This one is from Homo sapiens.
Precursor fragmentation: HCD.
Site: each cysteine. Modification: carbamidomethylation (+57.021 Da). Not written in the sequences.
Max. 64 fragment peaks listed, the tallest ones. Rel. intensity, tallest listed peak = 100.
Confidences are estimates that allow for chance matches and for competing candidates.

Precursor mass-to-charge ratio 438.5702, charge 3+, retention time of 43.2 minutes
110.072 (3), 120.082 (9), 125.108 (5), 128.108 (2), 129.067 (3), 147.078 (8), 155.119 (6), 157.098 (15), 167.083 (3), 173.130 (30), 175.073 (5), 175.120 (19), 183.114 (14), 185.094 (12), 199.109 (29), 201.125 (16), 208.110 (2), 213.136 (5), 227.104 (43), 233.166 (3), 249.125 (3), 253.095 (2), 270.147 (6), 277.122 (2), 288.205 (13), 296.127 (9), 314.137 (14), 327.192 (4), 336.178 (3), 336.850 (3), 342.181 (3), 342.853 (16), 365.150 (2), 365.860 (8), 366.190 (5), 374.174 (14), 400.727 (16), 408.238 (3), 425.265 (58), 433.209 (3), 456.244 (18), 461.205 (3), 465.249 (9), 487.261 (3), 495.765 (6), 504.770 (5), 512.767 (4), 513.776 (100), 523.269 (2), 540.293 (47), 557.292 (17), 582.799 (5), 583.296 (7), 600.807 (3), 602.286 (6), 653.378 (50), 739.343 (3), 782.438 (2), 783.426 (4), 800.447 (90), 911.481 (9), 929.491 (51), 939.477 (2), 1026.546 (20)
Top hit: LSSPEFLDHIR (confidence 99%)
Bond coverage: 10 of 10
Protein: Neuroglobin (NGB, Q9NPG2)
Taxon: Homo sapiens
Observed mass: 1312.689 Da
Order not fixed by the main ion series: none
Fragment assignments:
110.072 3 imm. H
120.082 9 imm. F
125.108 5 unknown
128.108 2 unknown
129.067 3 unknown
147.078 8 int(SS-CO)
155.119 6 unknown
157.098 15 int(SP-CO)
167.083 3 int(SP-H2O)
173.130 30 a2
175.073 5 int(SS)
175.120 19 y1
183.114 14 b2-H2O
185.094 12 int(SP)
199.109 29 int(PE-CO)
201.125 16 b2
208.110 2 unknown
213.136 5 y3++
227.104 43 int(PE)
233.166 3 unknown
249.125 3 int(EF-CO)
253.095 2 int(DH)
270.147 6 b3-H2O
277.122 2 int(EF)
288.205 13 y2
296.127 9 int(SPE-H2O)
314.137 14 int(SPE)
327.192 4 y5++
336.178 3 unknown
336.850 3 unknown
342.181 3 unknown
342.853 16 y8+++
365.150 2 unknown
365.860 8 unknown
366.190 5 unknown
374.174 14 int(PEF)
400.727 16 y6++
408.238 3 y3-NH3
425.265 58 y3
433.209 3 unknown
456.244 18 y7-H2O++
461.205 3 int(SPEF)
465.249 9 y7++
487.261 3 int(PEFL)
495.765 6 unknown
504.770 5 y8-H2O++
512.767 4 unknown
513.776 100 y8++
523.269 2 y4-NH3
540.293 47 y4
557.292 17 y9++
582.799 5 unknown
583.296 7 unknown
600.807 3 y10++
602.286 6 int(PEFLD)
653.378 50 y5
739.343 3 int(PEFLDH)
782.438 2 y6-H2O
783.426 4 y6-NH3
800.447 90 y6
911.481 9 y7-H2O
929.491 51 y7
939.477 2 unknown
1026.546 20 y8